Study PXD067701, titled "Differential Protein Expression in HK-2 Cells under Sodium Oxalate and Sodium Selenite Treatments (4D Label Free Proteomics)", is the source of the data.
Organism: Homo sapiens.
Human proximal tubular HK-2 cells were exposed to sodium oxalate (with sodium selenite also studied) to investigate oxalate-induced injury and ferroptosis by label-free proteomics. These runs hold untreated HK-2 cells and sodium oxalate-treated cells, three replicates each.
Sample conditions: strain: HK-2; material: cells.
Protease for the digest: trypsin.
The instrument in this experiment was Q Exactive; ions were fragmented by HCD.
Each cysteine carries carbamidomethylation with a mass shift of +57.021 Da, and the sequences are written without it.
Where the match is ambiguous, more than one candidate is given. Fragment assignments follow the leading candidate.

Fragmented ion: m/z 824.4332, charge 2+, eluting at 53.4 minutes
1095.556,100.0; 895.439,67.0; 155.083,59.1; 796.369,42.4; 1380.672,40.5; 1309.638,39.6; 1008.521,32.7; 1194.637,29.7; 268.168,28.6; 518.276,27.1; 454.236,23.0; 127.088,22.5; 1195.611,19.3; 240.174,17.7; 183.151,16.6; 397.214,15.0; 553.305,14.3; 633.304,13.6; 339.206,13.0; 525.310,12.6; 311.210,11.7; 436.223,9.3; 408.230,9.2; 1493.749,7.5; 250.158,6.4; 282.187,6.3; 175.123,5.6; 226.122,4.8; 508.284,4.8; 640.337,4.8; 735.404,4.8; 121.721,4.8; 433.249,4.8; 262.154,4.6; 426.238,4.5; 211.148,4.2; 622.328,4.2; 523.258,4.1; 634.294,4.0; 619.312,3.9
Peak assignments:
a2	127.088
b2	155.083
y1	175.123
int PI-CO	183.151
int PI	211.148
a3	240.174
b3-H2O	250.158
y2	262.154
b3	268.168
int PIA	282.187
a4	311.210
b4	339.206
int PIAD	397.214
a5	426.238
b5-H2O	436.223
b5	454.236
y4	518.276
a6	525.310
b6	553.305
b7-H2O	622.328
y5	633.304
b7	640.337
b8-H2O	735.404
y6	796.369
y7	895.439
y8	1008.521
y9	1095.556
y10	1194.637
y11	1309.638
Ranking:
- GPIADVSIVYDQQSR, 99%
Theoretical neutral mass: 1646.8264 Da
Precursor error: +15.4 ppm
Matched intensity: 86%
Bonds covered: 12 of 14
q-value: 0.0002
From protein: Transformer-2 protein homolog beta (TRA2B, P62995)
Protein's organism: Homo sapiens